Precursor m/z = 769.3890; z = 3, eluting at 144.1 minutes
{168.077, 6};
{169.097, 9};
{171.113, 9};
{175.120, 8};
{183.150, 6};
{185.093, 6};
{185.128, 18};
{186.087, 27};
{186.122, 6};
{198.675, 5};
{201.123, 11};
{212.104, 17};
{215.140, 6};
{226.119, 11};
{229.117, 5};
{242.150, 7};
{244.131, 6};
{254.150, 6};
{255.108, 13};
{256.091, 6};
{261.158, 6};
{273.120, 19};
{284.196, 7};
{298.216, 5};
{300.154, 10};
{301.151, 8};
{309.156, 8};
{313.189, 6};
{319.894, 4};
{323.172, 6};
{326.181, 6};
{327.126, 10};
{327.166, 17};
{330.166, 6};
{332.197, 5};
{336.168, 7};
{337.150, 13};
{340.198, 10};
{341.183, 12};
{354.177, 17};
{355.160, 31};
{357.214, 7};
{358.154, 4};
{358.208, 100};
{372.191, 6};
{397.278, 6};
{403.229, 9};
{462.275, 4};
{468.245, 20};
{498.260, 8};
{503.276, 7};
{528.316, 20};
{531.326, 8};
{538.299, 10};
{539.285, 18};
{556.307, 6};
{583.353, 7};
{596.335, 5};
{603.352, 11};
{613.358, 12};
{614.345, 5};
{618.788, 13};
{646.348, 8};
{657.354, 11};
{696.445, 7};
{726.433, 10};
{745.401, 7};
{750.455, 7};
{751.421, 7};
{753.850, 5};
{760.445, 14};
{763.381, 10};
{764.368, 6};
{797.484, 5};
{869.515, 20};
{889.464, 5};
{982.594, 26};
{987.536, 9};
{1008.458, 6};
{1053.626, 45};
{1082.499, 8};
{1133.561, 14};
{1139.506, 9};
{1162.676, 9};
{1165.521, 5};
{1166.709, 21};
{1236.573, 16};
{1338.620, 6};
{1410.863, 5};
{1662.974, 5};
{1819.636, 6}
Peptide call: IGLLTDIIAC(+57.02)PGGDFC(+57.02)SLANAK, fairly confident, 90%
Elemental formula: C100H164N26O32S2 | Monoisotopic mass: 2305.1446 Da | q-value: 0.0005 | Measured neutral mass: 2305.145 Da | Termini: one end was not made by the enzyme | Stretches of unproven order: I1-G2, T5-D6, I8-C10, G13-F15, S17-L18, N20-K22
Matched peaks:
171.11	b2
201.12	y2-NH3
284.20	b3
332.20	y3
397.28	b4
403.23	y4
603.35	y6
613.36	b6
618.79	y12^2+
726.43	b7
763.38	y7
1008.46	y9-NH3
1082.50	y10
1139.51	y11
1236.57	y12

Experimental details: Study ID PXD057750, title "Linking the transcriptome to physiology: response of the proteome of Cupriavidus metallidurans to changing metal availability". Material from Cupriavidus metallidurans CH34 was analysed. Conditions of this sample: medium: Tris-buffered mineral salt medium with sodium gluconate. Proteolysis: trypsin. The spectra come from Orbitrap Exploris 480, and fragmentation was by HCD.